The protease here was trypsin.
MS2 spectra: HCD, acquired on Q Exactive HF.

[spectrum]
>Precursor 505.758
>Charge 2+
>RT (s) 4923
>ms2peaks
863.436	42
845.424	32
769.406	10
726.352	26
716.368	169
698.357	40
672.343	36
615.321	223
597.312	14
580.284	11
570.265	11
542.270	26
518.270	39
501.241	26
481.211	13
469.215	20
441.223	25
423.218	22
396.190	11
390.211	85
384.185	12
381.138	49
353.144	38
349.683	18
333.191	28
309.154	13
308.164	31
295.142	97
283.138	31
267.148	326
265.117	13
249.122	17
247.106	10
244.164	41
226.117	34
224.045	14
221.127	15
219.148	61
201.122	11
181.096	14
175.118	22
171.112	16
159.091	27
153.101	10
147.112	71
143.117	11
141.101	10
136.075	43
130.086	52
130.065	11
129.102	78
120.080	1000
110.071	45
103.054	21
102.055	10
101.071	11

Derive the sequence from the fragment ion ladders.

Precursor: m/z 505.758; charge: 2+; neutral mass: 1009.501 Da.

y ladder, read from the C-terminal end, beginning with water plus a proton (19.018):
y1 147.112: +128.094 = K
y2 333.191: +186.079 = W
y3 390.211: +57.020 = G
y4 518.270: +128.059 = Q
y5 615.321: +97.051 = P
y6 716.368: +101.047 = T
y7 863.436: +147.068 = F
Beyond the last y ion, up to the whole peptide (MH+): 147.07 = F

The b ladder begins at 1.007 (a proton) and is read from the N-terminus:
b2 295.142: +294.135 = a gap consistent with F + F
b3 396.190: +101.048 = T

The spectrum matches FFTPQGWK, whose calculated mass is 1009.502 Da.

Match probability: 99%
Assignments:
101.071: imm. Q
120.080: imm. F
129.102: y1-H2O
130.086: y1-NH3
147.112: y1
159.091: imm. W
221.127: int. FT-CO
226.117: int. PQ
249.122: int. FT
267.148: a2
283.138: int. PQG
295.142: b2
308.164: y5++
333.191: y2
349.683: y6-H2O++
384.185: int. TPQG
390.211: y3
396.190: b3
423.218: y7-H2O++
469.215: int. PQGW
501.241: y4-NH3
518.270: y4
615.321: y5
698.357: y6-H2O
716.368: y6
845.424: y7-H2O
863.436: y7